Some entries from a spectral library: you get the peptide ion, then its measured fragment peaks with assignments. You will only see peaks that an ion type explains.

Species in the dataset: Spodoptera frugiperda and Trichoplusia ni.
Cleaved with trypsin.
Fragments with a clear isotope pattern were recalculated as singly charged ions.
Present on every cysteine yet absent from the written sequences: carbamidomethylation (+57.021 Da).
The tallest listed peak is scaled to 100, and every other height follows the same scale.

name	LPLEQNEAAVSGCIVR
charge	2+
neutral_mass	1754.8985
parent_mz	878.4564
idx|M/Z|height (%)|ion
1|175.119|32|y1
2|183.149|85|a2
3|211.144|100|b2
4|215.139|4|internal-LE-CO
5|240.098|6|internal-EQ-H2O
6|243.109|4|internal-QN
7|243.134|8|internal-LE
8|244.092|5|internal-NE
9|257.161|3|y2-NH3
10|258.109|6|internal-EQ
11|274.187|8|y2
12|306.218|10|b3-H2O
13|315.130|4|internal-NEA
14|324.228|24|b3
15|340.187|49|internal-PLE
16|354.139|5|internal-EQN-H2O
17|371.194|5|internal-LEQ
18|372.151|5|internal-EQN
19|387.271|5|y3
20|425.276|9|a4
21|453.272|24|b4
22|468.248|26|internal-PLEQ
23|581.330|7|b5
24|604.324|20|y5
25|674.326|3|y6-NH3
26|691.355|68|y6
27|711.330|9|internal-PLEQNE
28|790.424|44|y7
29|807.390|4|b7-NH3
30|824.414|7|b7
31|861.461|64|y8
32|932.498|82|y9
33|1043.529|6|y10-H2O
34|1061.541|44|y10
35|1158.562|8|y11-NH3
36|1175.584|72|y11
37|1285.635|5|y12-H2O
38|1286.617|22|y12-NH3
39|1303.643|53|y12
40|1414.667|13|y13-H2O
41|1432.685|51|y13
42|1545.769|33|y14
43|1625.797|10|y15-NH3
44|1642.822|28|y15
END
Match confidence: firm, 99%

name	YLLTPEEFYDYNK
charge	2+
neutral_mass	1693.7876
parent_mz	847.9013
idx|M/Z|height (%)|ion
1|120.081|26|Imm-F
2|129.102|16|y1-H2O
3|130.086|5|y1-NH3
4|136.076|95|Imm-Y
5|147.113|10|y1
6|171.113|5|internal-TP-CO
7|187.144|7|internal-LT-CO
8|197.129|5|internal-LT-H2O
9|199.108|11|internal-TP
10|199.181|5|internal-LL-CO
11|215.139|22|internal-LT
12|227.103|17|internal-PE
13|227.175|6|internal-LL
14|244.129|6|y2-NH3
15|249.160|100|a2
16|261.156|12|y2
17|277.155|88|b2
18|279.097|7|internal-YD
19|310.212|4|internal-LLT-H2O
20|328.223|5|internal-LLT
21|356.145|23|internal-PEE
22|390.239|8|b3
23|424.219|13|y3
24|426.169|7|internal-FYD
25|491.287|4|b4
26|503.213|13|internal-PEEF
27|539.246|16|y4
28|666.273|6|internal-PEEFY
29|702.310|13|y5
30|781.301|16|internal-PEEFYD
31|978.420|9|y7
32|1107.461|6|y8
33|1138.539|4|b9-H2O
34|1204.517|37|y9
35|1305.566|6|y10
36|1418.646|4|y11
END
Match confidence: firm, 99%

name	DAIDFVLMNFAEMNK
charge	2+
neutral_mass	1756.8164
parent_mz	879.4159
idx|M/Z|height (%)|ion
1|120.081|56|Imm-F
2|129.103|50|y1-H2O
3|130.087|14|y1-NH3
4|147.113|30|y1
5|157.134|12|internal-AI-CO
6|159.077|61|a2
7|185.129|7|internal-AI
8|187.071|100|b2
9|201.087|10|internal-AE
10|201.123|7|internal-ID-CO
11|219.114|9|internal-FA
12|219.149|17|internal-FV-CO
13|229.119|36|internal-ID
14|234.124|10|internal-NF-CO
15|235.107|35|internal-DF-CO
16|244.129|17|y2-NH3
17|246.092|20|internal-MN
18|247.144|16|internal-FV
19|261.156|65|y2
20|262.119|24|internal-NF
21|263.102|60|internal-DF
22|300.155|57|b3
23|332.126|7|internal-AEM
24|333.156|19|internal-NFA
25|348.156|17|internal-FAE
26|359.175|13|internal-LMN
27|362.171|44|internal-DFV
28|376.187|16|internal-IDF
29|392.196|61|y3
30|393.158|13|internal-MNF
31|397.173|11|b4-H2O
32|415.182|64|b4
33|462.200|19|internal-NFAE
34|464.194|9|internal-MNFA
35|503.227|25|y4-H2O
36|521.240|53|y4
37|534.253|11|a5
38|562.252|29|b5
39|592.276|38|y5
40|661.315|25|b6
41|739.345|33|y6
42|836.360|9|y7-NH3
43|853.388|51|y7
44|984.428|60|y8
45|1097.510|71|y9
46|1196.580|29|y10
47|1343.650|10|y11
48|1458.684|15|y12
END
Match confidence: firm, 99%

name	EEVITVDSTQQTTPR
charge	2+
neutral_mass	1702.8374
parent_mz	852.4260
idx|M/Z|height (%)|ion
1|173.128|6|internal-TV-CO
2|175.119|10|y1
3|183.113|2|internal-TV-H2O
4|185.165|9|internal-VI-CO
5|187.144|3|internal-IT-CO
6|197.128|7|internal-IT-H2O
7|201.123|6|internal-TV
8|213.160|6|internal-VI
9|215.139|10|internal-IT
10|229.118|6|internal-EV
11|231.097|19|a2
12|241.082|20|b2-H2O
13|255.145|5|y2-NH3
14|259.092|100|b2
15|272.172|30|y2
16|296.197|13|internal-VIT-H2O
17|314.207|6|internal-VIT
18|316.150|3|internal-TVD
19|330.164|2|a3
20|340.150|29|b3-H2O
21|358.160|55|b3
22|373.219|12|y3
23|429.236|3|internal-ITVD
24|443.250|3|a4
25|453.234|3|b4-H2O
26|471.244|4|b4
27|474.267|10|y4
28|554.281|11|b5-H2O
29|572.294|2|b5
30|602.327|9|y5
31|730.383|10|y6
32|831.430|11|y7
33|918.462|48|y8
34|1015.482|3|y9-H2O
35|1016.469|5|y9-NH3
36|1033.490|84|y9
37|1114.542|4|y10-H2O
38|1132.558|46|y10
39|1215.589|8|y11-H2O
40|1233.606|93|y11
41|1328.674|2|y12-H2O
42|1346.690|30|y12
43|1445.756|5|y13
END
Match confidence: firm, 99%